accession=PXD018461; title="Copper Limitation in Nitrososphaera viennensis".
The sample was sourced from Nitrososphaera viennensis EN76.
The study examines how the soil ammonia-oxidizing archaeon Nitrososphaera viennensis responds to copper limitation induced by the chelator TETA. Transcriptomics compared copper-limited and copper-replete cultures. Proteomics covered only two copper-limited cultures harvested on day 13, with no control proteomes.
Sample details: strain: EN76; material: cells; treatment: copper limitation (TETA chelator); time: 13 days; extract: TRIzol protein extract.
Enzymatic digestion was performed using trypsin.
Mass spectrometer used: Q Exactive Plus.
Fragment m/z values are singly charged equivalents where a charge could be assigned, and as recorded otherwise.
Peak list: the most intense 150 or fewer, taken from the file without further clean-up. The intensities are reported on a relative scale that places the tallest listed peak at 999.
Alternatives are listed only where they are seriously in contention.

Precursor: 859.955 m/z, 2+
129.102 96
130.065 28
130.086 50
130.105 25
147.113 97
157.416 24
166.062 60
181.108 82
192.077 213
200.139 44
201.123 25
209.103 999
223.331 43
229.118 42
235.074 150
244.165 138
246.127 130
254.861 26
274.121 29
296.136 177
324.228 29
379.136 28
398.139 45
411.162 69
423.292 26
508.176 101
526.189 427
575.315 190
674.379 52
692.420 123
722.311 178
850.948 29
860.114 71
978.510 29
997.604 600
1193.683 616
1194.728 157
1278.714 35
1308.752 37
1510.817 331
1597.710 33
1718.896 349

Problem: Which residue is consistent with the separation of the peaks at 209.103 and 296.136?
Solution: The distance between the peaks is 87.033, which fits the residue mass of serine (S), 87.032.

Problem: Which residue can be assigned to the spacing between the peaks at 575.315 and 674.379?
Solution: Measured gap 99.064 versus residue mass 99.068: a match to valine (V).

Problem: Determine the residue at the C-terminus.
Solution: Lysine (K)

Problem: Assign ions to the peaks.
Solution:
m/z 147.113: y1
m/z 575.315: y6
m/z 674.379: y7
m/z 997.604: y10
m/z 1308.752: y13
m/z 1510.817: y15
m/z 209.103: b2
m/z 296.136: b3
m/z 411.162: b4
m/z 526.189: b5
m/z 722.311: b7
m/z 129.102: y1-H2O
m/z 130.086: y1-NH3
m/z 508.176: b5-H2O
m/z 181.108: a2
m/z 850.948: precursor-H2O²⁺
m/z 1718.896: precursor
m/z 324.228: PLL internal
m/z 130.105: y1-H2O M+1

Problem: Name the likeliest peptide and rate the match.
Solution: AHSDDPVPLLVSGNGIK (high, 99%)

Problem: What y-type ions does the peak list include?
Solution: y1, y6, y7, y10, y13 and y15.

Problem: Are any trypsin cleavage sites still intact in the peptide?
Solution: Zero missed sites.